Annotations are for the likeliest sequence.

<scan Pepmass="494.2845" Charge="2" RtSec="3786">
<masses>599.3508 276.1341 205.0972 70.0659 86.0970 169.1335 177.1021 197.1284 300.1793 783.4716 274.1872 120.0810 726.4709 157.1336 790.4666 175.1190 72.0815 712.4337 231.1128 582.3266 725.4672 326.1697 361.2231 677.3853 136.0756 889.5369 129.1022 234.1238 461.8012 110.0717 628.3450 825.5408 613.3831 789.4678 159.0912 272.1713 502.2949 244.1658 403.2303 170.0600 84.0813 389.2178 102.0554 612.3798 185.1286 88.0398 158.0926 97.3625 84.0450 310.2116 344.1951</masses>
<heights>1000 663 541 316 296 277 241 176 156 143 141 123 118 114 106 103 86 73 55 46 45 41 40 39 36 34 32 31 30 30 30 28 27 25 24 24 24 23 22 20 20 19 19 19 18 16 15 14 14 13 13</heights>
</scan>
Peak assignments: y1 +R at 175.1190; y2 +V at 274.1872; y3 +E at 403.2303; y4 +V at 502.2949; y5 +P at 599.3508; y5 2+ at 300.1793; y6 +I at 712.4337; y7 +A at 783.4716; b2 +GF at 205.0972; b3 +A at 276.1341; b4 +I at 389.2178; y1-NH3 at 158.0926; y5-NH3 at 582.3266; a2 at 177.1021; a4 at 361.2231; int AI-CO at 157.1336; int PV-CO at 169.1335; int AI at 185.1286; int PV at 197.1284; int IPV at 310.2116; int PVE at 326.1697; immonium P at 70.0659; immonium V at 72.0815; immonium E-H2O at 84.0450; immonium L/I at 86.0970; immonium E at 102.0554; immonium F at 120.0810
Interpretation: GFAIPVEVR, probability 99%
PTMs: none; Formula: C46H74N12O12; Mass error: -0.5 ppm; Intensity explained: 85%; Bond coverage: 7 of 8; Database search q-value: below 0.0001; Source protein: NUDIX hydrolase (Pden_0635, A1AZQ3); Residues: 93-101

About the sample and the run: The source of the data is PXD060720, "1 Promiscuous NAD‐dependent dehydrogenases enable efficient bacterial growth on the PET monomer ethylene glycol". The sample originates from Paracoccus denitrificans SD1. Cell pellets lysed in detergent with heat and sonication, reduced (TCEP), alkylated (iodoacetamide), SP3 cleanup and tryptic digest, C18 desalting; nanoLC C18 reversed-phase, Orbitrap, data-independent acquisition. The sample: material: cells. The digest was prepared with trypsin. Measured on Orbitrap Exploris 480 (HCD).